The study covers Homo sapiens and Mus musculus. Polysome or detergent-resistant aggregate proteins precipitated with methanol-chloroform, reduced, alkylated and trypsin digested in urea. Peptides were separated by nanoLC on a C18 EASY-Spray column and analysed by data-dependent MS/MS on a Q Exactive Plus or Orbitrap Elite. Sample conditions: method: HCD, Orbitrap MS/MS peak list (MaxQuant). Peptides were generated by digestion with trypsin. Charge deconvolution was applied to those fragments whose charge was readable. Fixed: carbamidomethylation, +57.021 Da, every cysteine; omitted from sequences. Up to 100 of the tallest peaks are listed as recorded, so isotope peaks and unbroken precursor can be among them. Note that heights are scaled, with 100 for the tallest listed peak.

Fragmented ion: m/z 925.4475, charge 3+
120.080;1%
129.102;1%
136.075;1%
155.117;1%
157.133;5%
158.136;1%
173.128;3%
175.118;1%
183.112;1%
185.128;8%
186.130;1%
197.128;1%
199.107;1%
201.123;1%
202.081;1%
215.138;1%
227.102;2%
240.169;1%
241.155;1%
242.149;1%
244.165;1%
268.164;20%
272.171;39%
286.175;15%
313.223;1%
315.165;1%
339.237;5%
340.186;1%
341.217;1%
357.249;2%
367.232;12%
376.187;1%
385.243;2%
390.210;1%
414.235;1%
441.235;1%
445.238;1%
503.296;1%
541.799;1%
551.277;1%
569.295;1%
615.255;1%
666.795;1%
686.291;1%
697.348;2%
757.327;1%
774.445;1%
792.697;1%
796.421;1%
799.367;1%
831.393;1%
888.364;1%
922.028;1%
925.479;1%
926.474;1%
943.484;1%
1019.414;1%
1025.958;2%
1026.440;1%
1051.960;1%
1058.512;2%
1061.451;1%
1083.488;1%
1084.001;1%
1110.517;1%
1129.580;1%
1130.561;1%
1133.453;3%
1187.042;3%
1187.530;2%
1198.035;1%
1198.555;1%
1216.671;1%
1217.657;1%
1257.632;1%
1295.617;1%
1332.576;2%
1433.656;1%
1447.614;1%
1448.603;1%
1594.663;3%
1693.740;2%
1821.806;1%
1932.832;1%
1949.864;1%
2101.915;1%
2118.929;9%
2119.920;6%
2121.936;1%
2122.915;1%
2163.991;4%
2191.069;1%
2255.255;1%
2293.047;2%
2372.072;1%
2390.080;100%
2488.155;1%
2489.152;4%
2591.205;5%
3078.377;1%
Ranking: no reliable match
Observed mass: 2773.321 Da